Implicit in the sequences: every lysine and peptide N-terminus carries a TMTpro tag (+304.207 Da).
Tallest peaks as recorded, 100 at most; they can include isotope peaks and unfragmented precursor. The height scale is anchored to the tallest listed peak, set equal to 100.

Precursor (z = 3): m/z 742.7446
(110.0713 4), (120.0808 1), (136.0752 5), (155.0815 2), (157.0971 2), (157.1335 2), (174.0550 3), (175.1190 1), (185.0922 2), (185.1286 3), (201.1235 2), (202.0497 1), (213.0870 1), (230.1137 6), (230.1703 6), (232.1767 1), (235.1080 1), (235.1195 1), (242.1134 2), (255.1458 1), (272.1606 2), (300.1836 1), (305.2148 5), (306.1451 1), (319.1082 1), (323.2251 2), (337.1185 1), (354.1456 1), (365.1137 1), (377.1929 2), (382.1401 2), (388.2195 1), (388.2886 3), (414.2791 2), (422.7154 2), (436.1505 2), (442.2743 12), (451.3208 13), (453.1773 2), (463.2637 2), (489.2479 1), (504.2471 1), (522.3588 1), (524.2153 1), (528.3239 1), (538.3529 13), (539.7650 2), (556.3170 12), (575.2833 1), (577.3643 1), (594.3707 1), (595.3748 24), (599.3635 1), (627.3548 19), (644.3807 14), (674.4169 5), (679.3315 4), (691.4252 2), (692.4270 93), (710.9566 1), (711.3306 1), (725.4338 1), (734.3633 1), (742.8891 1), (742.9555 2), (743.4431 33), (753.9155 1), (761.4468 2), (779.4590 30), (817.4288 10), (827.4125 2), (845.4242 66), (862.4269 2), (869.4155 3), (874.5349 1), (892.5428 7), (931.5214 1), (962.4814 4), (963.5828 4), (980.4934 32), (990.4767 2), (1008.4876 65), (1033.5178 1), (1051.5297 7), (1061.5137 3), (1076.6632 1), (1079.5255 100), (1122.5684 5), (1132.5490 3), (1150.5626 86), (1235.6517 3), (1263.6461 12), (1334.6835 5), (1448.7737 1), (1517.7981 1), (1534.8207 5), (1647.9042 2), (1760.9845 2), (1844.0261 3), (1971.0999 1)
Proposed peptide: HNAW(+31.99)YAALALSPGSK - 90%
Formula: C89[13C]14H158N22[15N]4O28
Monoisotopic mass: 2225.2090 Da
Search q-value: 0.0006
From protein: Probable D-lactate dehydrogenase, mitochondrial (Ldhd, Q7TNG8)
Location: 348-362
Residues whose order the peaks leave open: none
Peaks accounted for: 110.0713: immonium H; 136.0752: immonium Y; 155.0815: internal PG; 157.0971: internal SP-CO; 157.1335: internal AL-CO; 185.0922: internal SP; 185.1286: internal AL; 201.1235: internal LS; 235.1080: internal YA; 242.1134: internal SPG; 272.1606: internal ALS; 305.2148: tag ion; 306.1451: internal YAA; 354.1456: internal W(+31.99)Y-CO; 382.1401: internal W(+31.99)Y; 414.2791: a1; 442.2743: b1; 451.3208: y1; 453.1773: internal AW(+31.99)Y; 524.2153: internal AW(+31.99)YA; 528.3239: a2; 538.3529: y2; 556.3170: b2; 577.3643: y3-H2O; 595.3748: y3; 599.3635: a3; 627.3548: b3; 674.4169: y4-H2O; 692.4270: y4; 761.4468: y5-H2O; 779.4590: y5; 817.4288: a4; 827.4125: b4-H2O; 845.4242: b4; 874.5349: y6-H2O; 892.5428: y6; 963.5828: y7; 980.4934: a5; 990.4767: b5-H2O; 1008.4876: b5; 1051.5297: a6; 1061.5137: b6-H2O; 1076.6632: y8; 1079.5255: b6; 1122.5684: a7; 1132.5490: b7-H2O; 1150.5626: b7; 1235.6517: a8; 1263.6461: b8; 1334.6835: b9

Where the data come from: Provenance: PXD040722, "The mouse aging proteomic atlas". Organism of origin: Mus musculus. Recorded for this sample: strain: C57BL/6J; genotype: wild type; mixed in run: ages 6, 15, 24 and 30 months. Proteins were digested with trypsin. Tandem mass spectra were obtained on Orbitrap Fusion Lumos.